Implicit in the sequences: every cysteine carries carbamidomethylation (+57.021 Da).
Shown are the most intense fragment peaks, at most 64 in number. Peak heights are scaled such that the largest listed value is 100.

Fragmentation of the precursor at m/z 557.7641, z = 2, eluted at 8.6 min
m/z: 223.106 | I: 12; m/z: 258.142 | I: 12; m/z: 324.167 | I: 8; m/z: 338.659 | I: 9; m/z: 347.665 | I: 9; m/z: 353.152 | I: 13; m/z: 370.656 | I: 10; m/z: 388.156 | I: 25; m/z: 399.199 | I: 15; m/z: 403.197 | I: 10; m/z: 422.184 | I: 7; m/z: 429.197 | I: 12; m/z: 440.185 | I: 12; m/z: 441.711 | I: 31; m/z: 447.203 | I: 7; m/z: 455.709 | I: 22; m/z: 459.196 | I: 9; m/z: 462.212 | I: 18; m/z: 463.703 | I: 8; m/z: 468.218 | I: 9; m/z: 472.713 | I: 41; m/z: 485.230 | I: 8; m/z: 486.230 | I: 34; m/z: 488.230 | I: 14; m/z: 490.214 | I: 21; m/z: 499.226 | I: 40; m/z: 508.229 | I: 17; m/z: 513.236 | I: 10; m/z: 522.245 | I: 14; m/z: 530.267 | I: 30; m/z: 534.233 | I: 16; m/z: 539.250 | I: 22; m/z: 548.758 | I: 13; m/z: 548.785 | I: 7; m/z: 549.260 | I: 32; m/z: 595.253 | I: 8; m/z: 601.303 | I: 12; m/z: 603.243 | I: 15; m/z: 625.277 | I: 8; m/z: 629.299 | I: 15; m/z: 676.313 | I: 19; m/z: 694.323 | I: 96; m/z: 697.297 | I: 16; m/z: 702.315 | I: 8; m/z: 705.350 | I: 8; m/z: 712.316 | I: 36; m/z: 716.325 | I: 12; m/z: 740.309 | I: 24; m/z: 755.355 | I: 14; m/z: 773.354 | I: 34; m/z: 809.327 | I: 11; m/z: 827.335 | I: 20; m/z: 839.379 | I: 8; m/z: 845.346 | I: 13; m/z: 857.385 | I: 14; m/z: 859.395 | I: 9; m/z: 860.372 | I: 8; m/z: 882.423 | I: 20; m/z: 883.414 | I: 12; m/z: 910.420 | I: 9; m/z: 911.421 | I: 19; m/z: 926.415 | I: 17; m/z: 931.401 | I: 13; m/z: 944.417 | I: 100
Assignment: AVSYHASGHSV
Assignment confidence: confident
Calculated mass: 1113.5203 Da
Share of listed intensity explained: 55%
Cleavages seen: 9 of 10
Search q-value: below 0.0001
From protein: Claudin-18 (CLDN18, P56856)
Residues: 208-218
Protein's organism: Homo sapiens
Fragment ions:
258.142 → b3
324.167 → y3-H2O
338.659 → y7-H2O 2+
347.665 → y7 2+
388.156 → internal SYH
399.199 → y4
403.197 → b4-H2O
429.197 → y8 2+
455.709 → b9 2+
459.196 → internal SYHA
463.703 → y9-H2O 2+
468.218 → y5-H2O
472.713 → y9 2+
486.230 → y5
499.226 → b10 2+
513.236 → y10-H2O 2+
522.245 → y10 2+
539.250 → y6-H2O
548.758 → parent-H2O 2+
601.303 → a6
629.299 → b6
676.313 → y7-H2O
694.323 → y7
773.354 → b8
839.379 → y8-H2O
857.385 → y8
910.420 → b9
926.415 → y9-H2O
944.417 → y9

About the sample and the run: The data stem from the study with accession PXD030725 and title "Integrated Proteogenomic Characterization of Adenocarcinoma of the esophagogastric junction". Taxon: Homo sapiens. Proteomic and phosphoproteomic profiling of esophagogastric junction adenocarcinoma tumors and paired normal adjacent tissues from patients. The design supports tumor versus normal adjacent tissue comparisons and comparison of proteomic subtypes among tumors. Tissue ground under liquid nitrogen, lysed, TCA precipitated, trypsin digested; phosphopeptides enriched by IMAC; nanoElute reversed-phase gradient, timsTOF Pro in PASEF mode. Experimental condition: material: esophagogastric junction tissue. The peptides result from digestion with trypsin.